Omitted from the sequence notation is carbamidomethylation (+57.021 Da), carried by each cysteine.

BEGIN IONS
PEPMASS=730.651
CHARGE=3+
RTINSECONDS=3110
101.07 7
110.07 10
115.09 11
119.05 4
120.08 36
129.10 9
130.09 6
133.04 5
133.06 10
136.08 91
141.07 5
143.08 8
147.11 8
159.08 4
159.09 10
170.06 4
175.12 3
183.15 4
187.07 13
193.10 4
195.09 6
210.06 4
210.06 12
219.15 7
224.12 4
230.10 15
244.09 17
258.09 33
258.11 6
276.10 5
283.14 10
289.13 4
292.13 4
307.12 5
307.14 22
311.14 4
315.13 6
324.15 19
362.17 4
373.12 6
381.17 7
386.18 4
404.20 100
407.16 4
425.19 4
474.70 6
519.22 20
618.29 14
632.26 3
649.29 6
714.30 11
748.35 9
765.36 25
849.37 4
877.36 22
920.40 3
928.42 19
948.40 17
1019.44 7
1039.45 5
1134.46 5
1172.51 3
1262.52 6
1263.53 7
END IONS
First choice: WHGFEGYAADQYFVDPCK (99%)
Molecular formula: C102H132N24O29S; Matched intensity: 87%; Cleavages seen: 14 of 17; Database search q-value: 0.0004; Protein match: Constitutive ornithine decarboxylase (speC, P21169); Organism: Escherichia coli; Precursor neutral mass: 2188.931 Da
Peak identities:
* 101.07 = imm. Q
* 110.07 = imm. H
* 115.09 = internal AA-CO
* 120.08 = imm. F
* 129.10 = y1-H2O
* 130.09 = y1-NH3
* 133.04 = imm. C(cam)
* 136.08 = imm. Y
* 143.08 = internal AA
* 147.11 = y1
* 159.08 = internal EG-CO
* 159.09 = imm. W
* 187.07 = internal EG
* 195.09 = internal HG
* 230.10 = internal PC-CO
* 244.09 = internal DQ
* 258.09 = internal PC
* 258.11 = internal AAD
* 283.14 = internal YF-CO
* 289.13 = y2-H2O
* 292.13 = internal QY
* 307.14 = y2
* 311.14 = internal YF
* 315.13 = internal ADQ
* 324.15 = b2
* 362.17 = internal FVD
* 373.12 = internal DPC
* 381.17 = b3
* 386.18 = y3-H2O
* 404.20 = y3
* 407.16 = internal DQY
* 474.70 = b8 2+
* 519.22 = y4
* 618.29 = y5
* 714.30 = b6
* 765.36 = y6
* 849.37 = a7
* 877.36 = b7
* 920.40 = a8
* 928.42 = y7
* 948.40 = b8
* 1019.44 = b9
* 1039.45 = y8-NH3
* 1134.46 = b10
* 1262.52 = b11
* 1263.53 = b11 isotope

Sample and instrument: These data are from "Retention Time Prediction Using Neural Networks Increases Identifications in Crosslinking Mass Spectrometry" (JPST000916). This one is from Escherichia coli. The sample: strain: K-12 BW25113; material: cell lysate (soluble high molecular weight proteome); treatment: crosslinked with disuccinimidyl suberate; extract: SEC fractions pooled, SCX and hSAX fractionation; fraction: SCX 18, hSAX 10. Protease: trypsin. Instrument | Q Exactive.